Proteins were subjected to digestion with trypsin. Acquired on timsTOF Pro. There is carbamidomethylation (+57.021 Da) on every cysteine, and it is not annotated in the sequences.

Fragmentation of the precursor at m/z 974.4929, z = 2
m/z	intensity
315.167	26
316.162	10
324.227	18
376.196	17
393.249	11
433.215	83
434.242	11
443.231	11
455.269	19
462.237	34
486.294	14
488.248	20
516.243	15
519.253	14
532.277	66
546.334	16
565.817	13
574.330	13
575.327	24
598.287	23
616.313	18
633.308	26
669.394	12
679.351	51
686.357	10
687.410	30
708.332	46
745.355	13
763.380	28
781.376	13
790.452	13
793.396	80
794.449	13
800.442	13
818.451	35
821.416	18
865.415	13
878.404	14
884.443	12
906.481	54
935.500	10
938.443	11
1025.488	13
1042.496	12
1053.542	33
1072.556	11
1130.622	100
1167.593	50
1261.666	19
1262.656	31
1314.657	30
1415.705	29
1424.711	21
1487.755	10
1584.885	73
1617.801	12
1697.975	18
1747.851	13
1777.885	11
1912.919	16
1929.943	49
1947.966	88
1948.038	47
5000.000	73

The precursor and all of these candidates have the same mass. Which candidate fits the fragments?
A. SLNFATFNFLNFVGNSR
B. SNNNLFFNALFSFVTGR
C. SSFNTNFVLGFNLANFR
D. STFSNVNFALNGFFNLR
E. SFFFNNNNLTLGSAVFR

It's A: SLNFATFNFLNFVGNSR. Ion types: b and y; matched: 15 for A, 0 for B, 0 for C, 0 for D and 0 for E.

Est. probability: 99%
Fragment annotation: 376.20 is y3; 433.22 is y4; 532.28 is y5; 679.35 is y6; 793.40 is y7; 906.48 is y8; 1053.54 is y9; 1167.59 is y10; 1314.66 is y11; 1415.71 is y12; 1747.85 is y15; 315.17 is b3; 462.24 is b4; 781.38 is b7; 1042.50 is b9; 865.42 is y15-H2O^2; 516.24 is b5-NH3; 616.31 is b6-H2O; 763.38 is b7-H2O; 878.40 is b8-NH3; 1025.49 is b9-NH3; 434.24 is a4; 1947.97 is prec